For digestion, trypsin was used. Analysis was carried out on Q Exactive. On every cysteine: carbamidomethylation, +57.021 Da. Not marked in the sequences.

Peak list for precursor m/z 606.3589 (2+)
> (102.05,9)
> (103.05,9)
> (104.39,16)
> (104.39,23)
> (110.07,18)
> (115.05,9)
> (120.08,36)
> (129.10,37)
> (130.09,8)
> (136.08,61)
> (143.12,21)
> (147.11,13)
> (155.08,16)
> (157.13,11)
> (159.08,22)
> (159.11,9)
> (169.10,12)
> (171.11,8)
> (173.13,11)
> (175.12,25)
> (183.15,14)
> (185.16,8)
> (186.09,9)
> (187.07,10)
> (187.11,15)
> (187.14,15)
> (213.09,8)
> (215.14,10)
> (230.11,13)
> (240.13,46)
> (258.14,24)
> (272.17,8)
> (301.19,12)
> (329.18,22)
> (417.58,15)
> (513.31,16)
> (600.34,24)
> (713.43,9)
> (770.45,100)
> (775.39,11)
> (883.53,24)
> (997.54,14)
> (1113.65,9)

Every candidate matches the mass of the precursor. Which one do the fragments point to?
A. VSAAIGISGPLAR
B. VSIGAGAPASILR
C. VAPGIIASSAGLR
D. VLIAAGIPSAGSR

Candidate A. The b and y ions that match come to 9 for A, 3 for B, 2 for C and 1 for D.

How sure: 0.99
Annotation: 143.12 -> internal IG-CO, 155.08 -> internal GP, 159.08 -> internal SA, 159.11 -> a2, 169.10 -> b2-H2O, 171.11 -> internal IG, 175.12 -> y1, 187.11 -> b2, 230.11 -> internal SAA, 240.13 -> b3-H2O, 258.14 -> b3, 301.19 -> a4, 329.18 -> b4, 513.31 -> y5, 600.34 -> y6, 713.43 -> y7, 770.45 -> y8, 883.53 -> y9